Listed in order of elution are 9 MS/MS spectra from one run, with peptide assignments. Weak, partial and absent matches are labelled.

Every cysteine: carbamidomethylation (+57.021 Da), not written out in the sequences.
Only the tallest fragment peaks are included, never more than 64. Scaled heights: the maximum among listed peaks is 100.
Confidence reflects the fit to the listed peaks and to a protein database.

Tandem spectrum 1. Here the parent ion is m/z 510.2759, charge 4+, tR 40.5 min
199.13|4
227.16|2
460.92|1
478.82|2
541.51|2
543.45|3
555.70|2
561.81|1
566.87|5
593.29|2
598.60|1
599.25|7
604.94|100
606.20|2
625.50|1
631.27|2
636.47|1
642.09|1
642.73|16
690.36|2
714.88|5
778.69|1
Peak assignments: 566.87 [y16^3]; 227.16 [b2]; 199.13 [a2]; 642.73 [y11^2 or y18^3]
Candidate peptides:
#1 IINAAKGSSN(+0.98)SYAIKKKDE | 50%
#2 IIN(+0.98)AAKGSSNSYAIKKKDE | 15%
These differ only in where the modification sits.
Observed mass: 2037.074 Da

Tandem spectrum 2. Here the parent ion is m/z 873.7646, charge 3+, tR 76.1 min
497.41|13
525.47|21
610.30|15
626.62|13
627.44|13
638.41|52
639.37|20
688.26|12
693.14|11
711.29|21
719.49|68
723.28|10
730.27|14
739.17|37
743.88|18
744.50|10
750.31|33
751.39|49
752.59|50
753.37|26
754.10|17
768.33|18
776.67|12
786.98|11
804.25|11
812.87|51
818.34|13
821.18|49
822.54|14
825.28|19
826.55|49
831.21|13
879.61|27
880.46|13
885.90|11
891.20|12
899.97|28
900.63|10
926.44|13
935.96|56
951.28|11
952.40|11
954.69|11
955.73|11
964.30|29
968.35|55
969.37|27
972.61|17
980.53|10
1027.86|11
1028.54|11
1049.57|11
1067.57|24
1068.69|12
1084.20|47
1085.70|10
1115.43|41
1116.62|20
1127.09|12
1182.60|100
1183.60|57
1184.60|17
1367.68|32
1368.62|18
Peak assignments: 750.31 [y7]; 821.18 [y8]; 968.35 [y9]; 1115.43 [y10]; 719.49 [y14^2]; 638.41 [b6]; 751.39 [b7]; 879.61 [b8]; 980.53 [b9]; 1067.57 [b10]; 1182.60 [b11]; 1367.68 [b14]; 826.55 [b16^2]; 899.97 [b17^2]; 935.96 [b18^2]; 804.25 [y8-NH3]; 1049.57 [b10-H2O]; 743.88 [b15-H2O^2]; 1127.09 [b22-H2O^2]; 693.14 [y6 or y20-H2O^3]; 639.37 [b6 M+1]; 880.46 [b8 M+1]; 969.37 [y9 M+1]; 1068.69 [b10 M+1]; 1116.62 [y10 M+1]; 1183.60 [b11 M+1]; 1368.62 [b14 M+1]
Candidate peptides:
#1 ARSPIILQTSN(+0.98)GGAHFFAGKESSNE | 98%
Intensity explained: 58%
Observed mass: 2618.272 Da

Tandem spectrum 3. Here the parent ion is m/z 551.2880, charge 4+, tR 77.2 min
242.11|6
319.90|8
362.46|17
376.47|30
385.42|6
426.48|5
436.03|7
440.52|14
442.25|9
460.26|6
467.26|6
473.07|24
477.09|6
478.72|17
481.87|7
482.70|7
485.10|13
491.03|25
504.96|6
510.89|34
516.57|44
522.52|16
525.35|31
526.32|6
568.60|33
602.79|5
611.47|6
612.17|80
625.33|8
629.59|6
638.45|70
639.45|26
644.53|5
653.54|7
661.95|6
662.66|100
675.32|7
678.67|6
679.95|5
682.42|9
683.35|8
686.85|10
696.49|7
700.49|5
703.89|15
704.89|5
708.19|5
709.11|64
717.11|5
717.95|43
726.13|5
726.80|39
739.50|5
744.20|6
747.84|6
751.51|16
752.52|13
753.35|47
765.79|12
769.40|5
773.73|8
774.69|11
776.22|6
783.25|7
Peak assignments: 510.89 [y10^2]; 568.60 [y11^2]; 612.17 [y12^2]; 662.66 [y13^2]; 442.25 [y13^3]; 726.80 [y14^2]; 522.52 [y15^3]; 525.35 [b5]; 638.45 [b6]; 751.51 [b7]; 376.47 [b7^2]; 440.52 [b8^2]; 491.03 [b9^2]; 753.35 [b15^2]; 526.32 [b5 M+1]; 639.45 [b6 M+1]
Candidate peptides:
#1 ARSPIILQTSN(+0.98)GGAHFFAGKE | 70%
Observed mass: 2201.123 Da

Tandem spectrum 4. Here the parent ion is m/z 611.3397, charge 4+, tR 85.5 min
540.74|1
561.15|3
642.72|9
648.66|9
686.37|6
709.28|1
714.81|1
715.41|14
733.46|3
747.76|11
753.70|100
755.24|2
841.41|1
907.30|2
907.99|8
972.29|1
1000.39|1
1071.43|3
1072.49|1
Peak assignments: 907.99 [y16^2]; 686.37 [y18^3]; 715.41 [y19^3]; 753.70 [y20^3]; 642.72 [y17-H2O^3 or y17-NH3^3]; 648.66 [y11^2 or y17^3]; 747.76 [y20-H2O^3 or y20-NH3^3]
Candidate peptides:
#1 AIDSIEPPARPTDKPLRLPLQD | 85%
Intensity explained: 88%
Observed mass: 2441.330 Da

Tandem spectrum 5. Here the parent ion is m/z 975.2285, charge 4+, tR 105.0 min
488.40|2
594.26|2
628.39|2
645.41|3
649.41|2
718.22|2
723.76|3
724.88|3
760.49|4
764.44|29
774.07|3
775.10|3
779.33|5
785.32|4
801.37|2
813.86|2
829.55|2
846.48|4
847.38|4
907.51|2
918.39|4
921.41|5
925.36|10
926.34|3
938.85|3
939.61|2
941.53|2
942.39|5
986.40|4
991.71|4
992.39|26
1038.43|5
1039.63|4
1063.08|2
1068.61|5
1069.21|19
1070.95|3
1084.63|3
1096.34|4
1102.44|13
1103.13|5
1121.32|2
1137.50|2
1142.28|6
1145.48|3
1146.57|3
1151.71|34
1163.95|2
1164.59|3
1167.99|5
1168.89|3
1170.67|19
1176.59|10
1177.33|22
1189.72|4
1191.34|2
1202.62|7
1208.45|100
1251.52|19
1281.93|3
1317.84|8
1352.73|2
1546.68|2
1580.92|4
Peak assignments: 594.26 [y5]; 925.36 [y8]; 1038.43 [y9]; 1137.50 [y10]; 1546.68 [y14]; 1084.63 [b19^2]; 1176.59 [b21^2]; 1102.44 [b30^3]; 1151.71 [b31^3]; 1170.67 [b32^3]; 942.39 [b8-H2O]; 926.34 [y8 M+1]
Candidate peptides:
#1 EKFNPSEKVISNASCTTNCLAPLAKVIN(+0.98)DTFGIEE | 85%
Intensity explained: 22%
Observed mass: 3896.885 Da

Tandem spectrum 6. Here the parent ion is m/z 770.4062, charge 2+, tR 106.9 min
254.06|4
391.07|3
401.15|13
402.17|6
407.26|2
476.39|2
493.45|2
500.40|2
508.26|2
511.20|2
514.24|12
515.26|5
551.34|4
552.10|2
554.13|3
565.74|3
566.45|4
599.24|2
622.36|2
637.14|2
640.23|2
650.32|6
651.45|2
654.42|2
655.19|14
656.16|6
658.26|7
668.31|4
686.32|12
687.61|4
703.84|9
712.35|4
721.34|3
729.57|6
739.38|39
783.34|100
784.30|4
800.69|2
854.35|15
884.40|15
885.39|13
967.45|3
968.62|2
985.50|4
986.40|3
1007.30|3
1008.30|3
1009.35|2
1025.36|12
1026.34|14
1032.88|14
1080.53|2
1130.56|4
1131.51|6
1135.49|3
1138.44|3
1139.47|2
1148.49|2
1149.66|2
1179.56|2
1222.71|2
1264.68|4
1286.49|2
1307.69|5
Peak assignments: 783.34 [y7]; 854.35 [y8]; 967.45 [y9]; 1135.49 [y11]; 1080.53 [b11]; 1179.56 [b12]; 1307.69 [b13]; 739.38 [b8-H2O]; 686.32 [y6 or b7]; 784.30 [y7 M+1]
Candidate peptides:
#1 FVASPALAPPEVQVD | 99%
Intensity explained: 42%
Observed mass: 1538.798 Da

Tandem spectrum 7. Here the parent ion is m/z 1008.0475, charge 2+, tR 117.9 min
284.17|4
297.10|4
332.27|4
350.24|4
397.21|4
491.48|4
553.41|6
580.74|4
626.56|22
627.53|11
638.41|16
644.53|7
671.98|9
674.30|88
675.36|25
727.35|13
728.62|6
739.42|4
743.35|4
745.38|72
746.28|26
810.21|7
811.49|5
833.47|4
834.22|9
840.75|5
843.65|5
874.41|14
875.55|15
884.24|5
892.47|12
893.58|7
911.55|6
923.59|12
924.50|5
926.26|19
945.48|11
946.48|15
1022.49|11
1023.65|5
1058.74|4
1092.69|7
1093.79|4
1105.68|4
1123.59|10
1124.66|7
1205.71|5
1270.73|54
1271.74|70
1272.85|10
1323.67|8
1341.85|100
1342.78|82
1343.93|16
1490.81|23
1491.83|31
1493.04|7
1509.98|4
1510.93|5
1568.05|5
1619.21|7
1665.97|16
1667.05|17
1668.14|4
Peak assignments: 350.24 [y3]; 674.30 [y7]; 745.38 [y8]; 892.47 [y9]; 1092.69 [y11]; 1205.71 [y12]; 1490.81 [y15]; 284.17 [b3]; 397.21 [b4]; 923.59 [b9]; 1022.49 [b10]; 1123.59 [b11]; 1270.73 [b12]; 1341.85 [b13]; 1509.98 [b15]; 1665.97 [b17]; 833.47 [b17^2]; 332.27 [y3-H2O]; 727.35 [y8-H2O]; 874.41 [y9-H2O]; 1105.68 [b11-H2O]; 1323.67 [b13-H2O]; 1491.83 [b15-H2O]; 675.36 [y7 M+1]; 746.28 [y8 M+1]; 893.58 [y9 M+1]; 924.50 [b9 M+1]; 1023.65 [b10 M+1]; 1093.79 [y11 M+1]; 1124.66 [b11 M+1]; 1342.78 [b13 M+1]; 1667.05 [b17 M+1]
Candidate peptides:
#1 (+26.02)-TGVIKPGMIVTFAPAGVTTE | 85%
Intensity explained: 68%
Observed mass: 2014.080 Da

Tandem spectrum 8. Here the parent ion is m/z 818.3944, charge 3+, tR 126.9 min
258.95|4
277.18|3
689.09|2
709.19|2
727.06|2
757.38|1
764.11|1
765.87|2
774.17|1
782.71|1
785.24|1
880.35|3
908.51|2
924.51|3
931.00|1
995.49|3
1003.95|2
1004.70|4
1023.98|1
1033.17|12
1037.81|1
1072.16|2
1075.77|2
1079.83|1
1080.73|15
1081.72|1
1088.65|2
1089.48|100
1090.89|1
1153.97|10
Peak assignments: 277.18 [y2]; 924.51 [y8]; 908.51 [b8]; 709.19 [b13^2]; 765.87 [b14^2]; 1003.95 [b18^2]; 1089.48 [b20^2]; 1153.97 [b21^2]
Candidate peptides:
#1 SCTTNCLAPLAKVINDTFGIEE | 90%
Intensity explained: 66%
Observed mass: 2452.161 Da

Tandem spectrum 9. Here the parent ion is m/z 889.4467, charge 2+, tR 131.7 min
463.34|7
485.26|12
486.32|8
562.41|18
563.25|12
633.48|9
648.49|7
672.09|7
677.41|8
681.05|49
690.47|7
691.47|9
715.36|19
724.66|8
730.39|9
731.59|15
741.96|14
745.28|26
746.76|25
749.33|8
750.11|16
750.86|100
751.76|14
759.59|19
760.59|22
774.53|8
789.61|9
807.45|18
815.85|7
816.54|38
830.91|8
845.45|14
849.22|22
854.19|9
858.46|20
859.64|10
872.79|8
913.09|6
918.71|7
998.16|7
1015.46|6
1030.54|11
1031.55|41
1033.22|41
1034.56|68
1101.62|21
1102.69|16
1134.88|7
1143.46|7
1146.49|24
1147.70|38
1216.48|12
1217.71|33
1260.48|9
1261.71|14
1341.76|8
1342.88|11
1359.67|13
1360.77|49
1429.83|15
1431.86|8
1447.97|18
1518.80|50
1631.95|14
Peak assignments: 745.28 [y7]; 858.46 [y8]; 1030.54 [y10]; 1101.62 [y11]; 1216.48 [y12]; 463.34 [b4]; 562.41 [b5]; 677.41 [b6]; 1033.22 [b10]; 1146.49 [b11]; 1260.48 [b12]; 1359.67 [b13]; 730.39 [b7-H2O]; 845.45 [b8-H2O]; 1015.46 [b10-H2O]; 1341.76 [b13-H2O]; 859.64 [y8 M+1]; 1102.69 [y11 M+1]
Candidate peptides:
#1 VTFDVDAN(+0.98)GILNVSALE | 95%
Intensity explained: 23%
Observed mass: 1776.879 Da

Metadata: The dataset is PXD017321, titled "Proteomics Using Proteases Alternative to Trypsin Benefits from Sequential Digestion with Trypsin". Sample origin: Schizosaccharomyces pombe OY26. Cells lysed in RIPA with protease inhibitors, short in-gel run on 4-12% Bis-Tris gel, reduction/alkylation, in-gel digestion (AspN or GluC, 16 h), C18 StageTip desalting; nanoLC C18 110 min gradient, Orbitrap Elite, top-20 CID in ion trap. Experimental condition: strain: oy26; material: whole cell lysate; extract: in-gel digest with GluC. Proteolysis: Glu-C. MS2 spectra: CID, acquired on LTQ Orbitrap Elite. Fragment m/z values are accurate only to about 0.5.